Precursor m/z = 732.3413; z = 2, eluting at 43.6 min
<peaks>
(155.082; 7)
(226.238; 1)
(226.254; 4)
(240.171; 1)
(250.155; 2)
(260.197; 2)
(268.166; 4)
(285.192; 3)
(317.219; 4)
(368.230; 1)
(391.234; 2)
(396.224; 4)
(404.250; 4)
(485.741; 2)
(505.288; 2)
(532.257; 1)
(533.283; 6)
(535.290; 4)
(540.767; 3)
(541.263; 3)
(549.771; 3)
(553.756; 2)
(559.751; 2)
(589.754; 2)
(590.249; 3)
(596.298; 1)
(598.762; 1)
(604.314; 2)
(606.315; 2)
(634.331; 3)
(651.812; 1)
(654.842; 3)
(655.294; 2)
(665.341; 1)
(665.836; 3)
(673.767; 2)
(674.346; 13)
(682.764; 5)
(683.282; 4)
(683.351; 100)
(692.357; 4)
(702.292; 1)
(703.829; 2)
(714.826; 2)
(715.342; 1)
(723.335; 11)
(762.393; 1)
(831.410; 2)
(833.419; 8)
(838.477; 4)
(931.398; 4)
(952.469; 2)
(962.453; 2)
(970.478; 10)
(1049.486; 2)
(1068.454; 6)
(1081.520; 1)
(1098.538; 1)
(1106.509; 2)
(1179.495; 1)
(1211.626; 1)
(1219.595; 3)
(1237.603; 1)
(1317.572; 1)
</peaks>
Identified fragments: 260.197 is y2 +LK, 317.219 is y3 +G, 404.250 is y4 +S, 535.290 is y5 +M, 702.292 is y6 +S(+79.97), 931.398 is y8 +TQ, 1068.454 is y9 +H, 598.762 is y10^2 +Q, 703.829 is y12^2 +PL, 155.082 is b2 +GP, 268.166 is b3 +L, 396.224 is b4 +Q, 533.283 is b5 +H, 634.331 is b6 +T, 762.393 is b7 +Q, 1317.572 is b12, 604.314 is y6-H3PO4, 833.419 is y8-H3PO4, 970.478 is y9-H3PO4, 485.741 is y9-H3PO4^2, 1098.538 is y10-H3PO4, 1179.495 is y10-NH3, 549.771 is y10-H3PO4^2, 589.754 is y10-H2O^2, 590.249 is y10-NH3^2, 1211.626 is y11-H3PO4, 606.315 is y11-H3PO4^2, 654.842 is y12-H3PO4^2, 250.155 is b3-H2O, 831.410 is b8-H3PO4, 962.453 is b9-H3PO4, 1049.486 is b10-H3PO4, 1106.509 is b11-H3PO4, 553.756 is b11-H3PO4^2, 1219.595 is b12-H3PO4, 240.171 is a3, 368.230 is a4, 505.288 is a5, 683.351 is p-H3PO4^2, 723.335 is p-H2O^2
Candidate: GPLQHTQS(+79.97)MSGLK
Estimated confidence: 0.99
Mods: phosphorylation on S8
Calculated monoisotopic mass: 1462.6640 Da

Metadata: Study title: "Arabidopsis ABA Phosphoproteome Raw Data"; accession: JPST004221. The analysed material came from Arabidopsis thaliana. The study tracks how the Arabidopsis phosphoproteome responds to abscisic acid over time in shoots and roots. Two-week-old wild-type Col-0 seedlings were treated with 50 µM ABA for 0, 15, 30 and 90 min, with three independent biological replicates per condition. The digest was prepared with trypsin. Data were collected with HCD fragmentation on Q Exactive.